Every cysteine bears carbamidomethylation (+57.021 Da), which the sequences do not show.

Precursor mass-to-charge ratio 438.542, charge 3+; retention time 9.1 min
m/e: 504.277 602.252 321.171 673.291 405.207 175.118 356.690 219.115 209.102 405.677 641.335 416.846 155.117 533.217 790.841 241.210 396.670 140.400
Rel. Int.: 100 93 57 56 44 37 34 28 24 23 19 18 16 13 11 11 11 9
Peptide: RGSEGDAHVTER
Chance of being right: 0.90
Molecular formula: C51H84N20O21
Theoretical neutral mass: 1312.6120 Da
Share of listed intensity explained: 82%
Cleavages seen: 5 of 11
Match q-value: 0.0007
Precursor neutral mass: 1312.604 Da
Order not fixed by the main ion series: R1-D6, T10-E11
Ions assigned: 175.118 = y1; 209.102 = internal AH; 321.171 = y5²⁺; 356.690 = y6²⁺; 396.670 = b8-H2O²⁺; 405.207 = y3; 405.677 = b8²⁺; 504.277 = y4; 602.252 = b6; 641.335 = y5; 673.291 = b7

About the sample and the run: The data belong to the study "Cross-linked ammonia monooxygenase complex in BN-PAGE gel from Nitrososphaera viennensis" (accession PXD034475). Source organism: Nitrososphaera viennensis EN76. Sample conditions: strain: EN76; material: membrane protein complex (ammonia monooxygenase band); treatment: DSSO cross-linking; medium: freshwater medium with ammonium chloride and pyruvate, continuous culture; extract: DDM membrane extract, BN-PAGE band 7. The protein sample was treated with trypsin for digestion. Which instrument and fragmentation? Q Exactive HF and HCD.